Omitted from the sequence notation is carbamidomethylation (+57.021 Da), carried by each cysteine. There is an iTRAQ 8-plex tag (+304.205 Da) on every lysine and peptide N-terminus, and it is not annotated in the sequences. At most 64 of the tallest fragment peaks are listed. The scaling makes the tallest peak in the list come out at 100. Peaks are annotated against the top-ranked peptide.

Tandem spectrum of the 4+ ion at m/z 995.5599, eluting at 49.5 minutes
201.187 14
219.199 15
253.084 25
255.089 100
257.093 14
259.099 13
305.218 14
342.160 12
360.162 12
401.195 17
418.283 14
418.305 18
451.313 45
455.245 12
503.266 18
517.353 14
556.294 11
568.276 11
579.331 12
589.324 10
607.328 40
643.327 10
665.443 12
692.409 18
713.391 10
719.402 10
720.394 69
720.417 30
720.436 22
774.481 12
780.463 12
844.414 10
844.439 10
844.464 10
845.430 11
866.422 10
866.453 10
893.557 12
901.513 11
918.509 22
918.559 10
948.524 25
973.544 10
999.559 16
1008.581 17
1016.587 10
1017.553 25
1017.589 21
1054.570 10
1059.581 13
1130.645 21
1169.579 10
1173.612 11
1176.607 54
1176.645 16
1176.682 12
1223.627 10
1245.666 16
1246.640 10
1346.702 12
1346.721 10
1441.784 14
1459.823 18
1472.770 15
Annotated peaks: y1 451.31 | b6 948.52 | y6 1008.58 | b8 1176.65 | b2 517.35 | y4 780.46 | y5 893.56 | y3 665.44 | y13-H2O++ 866.45
Putative peptide: IVSQSEVEPPPPNPIMPIDNQLSLADIDTIK
Reliability: 60%

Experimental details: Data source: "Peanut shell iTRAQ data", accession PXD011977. The sample under study is from Arachis hypogaea. Recorded for this sample: run type: fraction series; material: shell; extract: high-pH reversed-phase peptide fraction; itraq channels: mixed treatment conditions. Digestion was done with trypsin. The data come from TripleTOF 5600.